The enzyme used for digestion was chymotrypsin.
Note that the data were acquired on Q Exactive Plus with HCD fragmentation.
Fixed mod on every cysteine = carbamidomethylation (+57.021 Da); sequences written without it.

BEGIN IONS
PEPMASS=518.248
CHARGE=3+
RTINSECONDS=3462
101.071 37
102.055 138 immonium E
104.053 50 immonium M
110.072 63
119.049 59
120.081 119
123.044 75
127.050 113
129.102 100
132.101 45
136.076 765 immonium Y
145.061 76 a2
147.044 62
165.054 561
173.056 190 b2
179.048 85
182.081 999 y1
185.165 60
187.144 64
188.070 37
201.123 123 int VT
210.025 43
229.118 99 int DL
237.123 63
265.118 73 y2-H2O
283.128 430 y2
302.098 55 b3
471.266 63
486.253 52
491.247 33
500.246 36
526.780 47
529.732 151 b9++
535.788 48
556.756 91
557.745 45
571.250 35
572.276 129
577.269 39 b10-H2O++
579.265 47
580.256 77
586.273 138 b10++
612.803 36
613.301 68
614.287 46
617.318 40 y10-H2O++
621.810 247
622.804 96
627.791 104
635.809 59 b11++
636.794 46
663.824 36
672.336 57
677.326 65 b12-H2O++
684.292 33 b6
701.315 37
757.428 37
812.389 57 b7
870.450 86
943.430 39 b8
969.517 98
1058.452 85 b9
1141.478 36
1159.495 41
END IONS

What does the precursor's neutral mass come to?
1551.722 Da, the result of (m/z minus 1.00728) times 3.

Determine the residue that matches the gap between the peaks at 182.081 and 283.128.
The gap equals 101.047 and corresponds to threonine (T), which has a residue mass of 101.048.

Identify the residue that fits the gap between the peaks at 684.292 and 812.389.
The distance between the peaks is 128.097, which fits the residue mass of lysine (K), 128.095.

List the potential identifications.
* GDEPREKMDLVTY	99%